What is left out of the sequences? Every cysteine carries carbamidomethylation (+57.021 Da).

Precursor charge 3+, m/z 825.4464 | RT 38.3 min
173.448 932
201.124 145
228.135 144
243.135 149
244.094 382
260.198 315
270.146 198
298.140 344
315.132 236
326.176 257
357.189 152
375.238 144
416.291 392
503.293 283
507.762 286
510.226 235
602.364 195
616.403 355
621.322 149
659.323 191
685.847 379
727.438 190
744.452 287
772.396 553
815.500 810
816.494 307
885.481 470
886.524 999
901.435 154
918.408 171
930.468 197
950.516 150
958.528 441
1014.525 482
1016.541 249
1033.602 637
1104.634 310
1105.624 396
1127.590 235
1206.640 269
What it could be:
1) (+26)-LKDM(ox)ELIELNEAFAAQSLGVIK	70%
Neutral mass: 2473.317 Da
Peaks accounted for: y2 (260.198), y4 (416.291), y6 (616.403), y7 (744.452), y8 (815.500), y9 (886.524), y10 (1033.602), y11 (1104.634), b6 (772.396), b7 (885.481), b8 (1014.525), b8++ (507.762), b9 (1127.590), b10++ (621.322), b11++ (685.847), y7-NH3 (727.438), b8-CH4SO (950.516), int. SL (201.124), int. LN (228.135), int. EL (243.135), int. NE (244.094), int. NEA (315.132)

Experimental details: The analysed material came from Fusobacterium nucleatum subsp. nucleatum ATCC 23726. Sample details: strain: ATCC 23726. The proteins underwent trypsin digestion. Data were collected with HCD fragmentation on Orbitrap Fusion.